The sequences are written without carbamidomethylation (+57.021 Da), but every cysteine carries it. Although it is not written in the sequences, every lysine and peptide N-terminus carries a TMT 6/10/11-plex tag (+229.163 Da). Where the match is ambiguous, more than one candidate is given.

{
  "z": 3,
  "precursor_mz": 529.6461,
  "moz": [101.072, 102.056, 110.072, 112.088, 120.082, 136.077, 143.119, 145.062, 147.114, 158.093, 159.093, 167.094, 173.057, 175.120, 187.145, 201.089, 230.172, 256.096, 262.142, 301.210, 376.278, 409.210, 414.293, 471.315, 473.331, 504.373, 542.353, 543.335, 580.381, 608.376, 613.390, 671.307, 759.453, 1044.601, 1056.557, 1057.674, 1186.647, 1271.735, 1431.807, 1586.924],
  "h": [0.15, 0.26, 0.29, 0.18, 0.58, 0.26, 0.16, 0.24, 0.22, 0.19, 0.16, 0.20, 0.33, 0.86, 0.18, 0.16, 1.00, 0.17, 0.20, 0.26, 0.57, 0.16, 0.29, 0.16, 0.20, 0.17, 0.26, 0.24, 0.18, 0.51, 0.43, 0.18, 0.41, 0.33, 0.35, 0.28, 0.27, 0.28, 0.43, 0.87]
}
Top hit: AIEERPFNLLR [confident]
Molecular formula: C69[13C]4H120N19[15N]O19
Monoisotopic mass: 1585.9143 Da
Cleavages seen: 6 of 10
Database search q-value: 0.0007
Neutral mass: 1585.916 Da
Cleavage: one end was not made by the enzyme
Order not fixed by the main ion series: E4-R5, P6-N8
Identified fragments: 102.056: E immonium | 112.088: R-NH3 immonium | 120.082: F immonium | 158.093: y1-NH3 | 175.120: y1 | 230.172: tag ion | 301.210: b1 | 414.293: b2 | 543.335: b3 | 759.453: y6 | 1044.601: y8 | 1186.647: b8 | 1586.924: precursor

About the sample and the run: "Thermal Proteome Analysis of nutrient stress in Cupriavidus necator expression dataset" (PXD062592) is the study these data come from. The sample derives from Cupriavidus necator H16. Cells lysed in urea or heated over a 30–100 °C gradient then lysed; tryptic digestion, TMT-10plex labelling for thermal profiling; nano-LC C18, 300 min gradient; Q Exactive positive mode, top-12 DDA HCD; MaxQuant search. Recorded for this sample: strain: H16; material: cells. Protease used: trypsin. The instrument was Q Exactive. The peak lists were processed by MaxQuant, which moves fragments of known charge to their 1+ m/z.